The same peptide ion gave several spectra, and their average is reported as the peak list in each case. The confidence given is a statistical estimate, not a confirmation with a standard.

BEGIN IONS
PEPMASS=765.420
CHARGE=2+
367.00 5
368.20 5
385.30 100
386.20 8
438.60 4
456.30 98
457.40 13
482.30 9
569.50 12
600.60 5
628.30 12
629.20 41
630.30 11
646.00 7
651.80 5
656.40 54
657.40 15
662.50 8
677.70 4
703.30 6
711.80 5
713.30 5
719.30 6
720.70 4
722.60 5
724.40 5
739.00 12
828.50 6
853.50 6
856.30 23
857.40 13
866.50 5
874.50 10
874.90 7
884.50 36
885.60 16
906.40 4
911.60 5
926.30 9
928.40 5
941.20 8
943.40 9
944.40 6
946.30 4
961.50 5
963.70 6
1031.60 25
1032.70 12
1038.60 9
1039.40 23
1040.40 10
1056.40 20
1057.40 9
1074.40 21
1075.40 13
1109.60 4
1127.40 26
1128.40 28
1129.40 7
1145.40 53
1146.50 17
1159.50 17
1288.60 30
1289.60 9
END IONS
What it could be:
1. QIEQFLDSIAPLR | 0.99
Matched intensity: 74%
Cleavages seen: 8 of 12
Protein: Mannose-6-phosphate isomerase (pmi40, O43014)
Protein positions: 145-157
Residues whose order the peaks leave open: Q1-I2, L6-D7, P11-R13
Labelled peaks: 385.30 -> y3, 456.30 -> y4, 569.50 -> y5, 656.40 -> y6, 884.50 -> y8, 1031.60 -> y9, 1159.50 -> y10, 1288.60 -> y11, 874.50 -> b7, 961.50 -> b8, 1074.40 -> b9, 1145.40 -> b10, 866.50 -> y8-H2O, 482.30 -> b4-NH3, 628.30 -> b5-H2O, 629.20 -> b5-NH3, 856.30 -> b7-H2O, 943.40 -> b8-H2O, 1056.40 -> b9-H2O, 1128.40 -> b10-NH3, 457.40 -> y4 13C, 630.30 -> b5-NH3 13C, 657.40 -> y6 13C, 885.60 -> y8 13C, 1032.70 -> y9 13C, 1057.40 -> b9-H2O 13C, 1075.40 -> b9 13C, 1129.40 -> b10-NH3 13C, 1146.50 -> b10 13C, 1289.60 -> y11 13C

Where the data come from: The sample material stems from Schizosaccharomyces pombe. Ions fragmented via CID. Fragment masses are of low resolution, good to about 0.5 m/z.